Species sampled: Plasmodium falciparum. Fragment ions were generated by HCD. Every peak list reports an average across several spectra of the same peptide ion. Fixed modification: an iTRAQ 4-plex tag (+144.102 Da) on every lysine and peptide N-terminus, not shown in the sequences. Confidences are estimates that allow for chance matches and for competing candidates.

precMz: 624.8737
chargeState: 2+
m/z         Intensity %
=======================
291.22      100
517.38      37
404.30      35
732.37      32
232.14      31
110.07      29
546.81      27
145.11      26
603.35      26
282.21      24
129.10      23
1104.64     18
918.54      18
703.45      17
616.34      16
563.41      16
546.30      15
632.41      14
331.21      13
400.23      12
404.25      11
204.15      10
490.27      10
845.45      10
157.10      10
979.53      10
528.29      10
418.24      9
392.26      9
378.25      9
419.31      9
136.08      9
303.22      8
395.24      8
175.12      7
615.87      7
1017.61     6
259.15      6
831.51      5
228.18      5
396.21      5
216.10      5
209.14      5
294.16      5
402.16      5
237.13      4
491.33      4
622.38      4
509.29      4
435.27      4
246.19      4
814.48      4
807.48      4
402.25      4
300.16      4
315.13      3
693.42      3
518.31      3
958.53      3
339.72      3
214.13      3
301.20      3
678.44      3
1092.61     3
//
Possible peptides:
1. SVSQADLIK (0.99)
Elemental formula: C49[13C]6H97N13[15N]2O17
Calculated mass: 1247.7329 Da
Matched intensity: 56%
Order not fixed by the main ion series: none
Ion assignments: {"y1 +K": 291.22, "y2 +I": 404.30, "y3 +L": 517.38, "y4 +D": 632.41, "y5 +A": 703.45, "y6 +Q": 831.51, "y7 +S": 918.54, "y8 +V": 1017.61, "b1 +S": 232.14, "b2 +V": 331.21, "b3 +S": 418.24, "b4 +Q": 546.30, "b6 +AD": 732.37, "b7 +L": 845.45, "b8 +I": 958.53, "y6-NH3": 814.48, "b3-H2O": 400.23, "b4-H2O": 528.29, "a1": 204.15, "a2": 303.22, "a4": 518.31, "prec-H2O²⁺": 615.87, "int SQ": 216.10, "int ADL": 300.16, "int QAD": 315.13, "int SQAD": 402.16, "whole tag": 145.11}